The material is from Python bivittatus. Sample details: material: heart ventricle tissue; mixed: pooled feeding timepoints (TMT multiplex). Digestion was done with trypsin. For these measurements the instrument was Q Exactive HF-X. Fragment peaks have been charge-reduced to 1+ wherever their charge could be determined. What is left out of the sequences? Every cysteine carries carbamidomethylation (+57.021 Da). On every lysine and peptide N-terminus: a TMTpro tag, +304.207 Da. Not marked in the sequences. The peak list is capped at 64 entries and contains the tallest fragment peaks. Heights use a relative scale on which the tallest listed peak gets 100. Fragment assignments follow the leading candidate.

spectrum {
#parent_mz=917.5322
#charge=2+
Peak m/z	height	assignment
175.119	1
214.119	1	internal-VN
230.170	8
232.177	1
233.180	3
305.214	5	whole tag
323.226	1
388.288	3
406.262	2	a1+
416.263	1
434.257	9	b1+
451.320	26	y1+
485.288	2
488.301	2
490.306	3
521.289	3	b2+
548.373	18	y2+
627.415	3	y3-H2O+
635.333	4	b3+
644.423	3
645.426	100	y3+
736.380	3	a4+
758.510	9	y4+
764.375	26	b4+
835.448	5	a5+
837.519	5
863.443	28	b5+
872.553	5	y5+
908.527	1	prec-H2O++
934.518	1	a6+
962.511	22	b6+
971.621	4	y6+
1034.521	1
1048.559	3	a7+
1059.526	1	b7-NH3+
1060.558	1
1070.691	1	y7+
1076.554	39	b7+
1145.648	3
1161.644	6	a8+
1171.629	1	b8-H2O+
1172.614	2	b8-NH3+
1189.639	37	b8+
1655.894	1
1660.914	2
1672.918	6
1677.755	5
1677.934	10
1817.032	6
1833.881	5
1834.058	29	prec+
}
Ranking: {"ESNEVVNLPPK": "confident, 99%"}
Mods: only the fixed ones; Formula: C69[13C]14H138N16[15N]4O25; Theoretical neutral mass: 1833.0493 Da; Mass error: +0.3 ppm; Cleavages seen: 10 of 10; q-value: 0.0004; Taxon: Python bivittatus; Precursor neutral mass: 1833.050 Da; Stretches of unproven order: none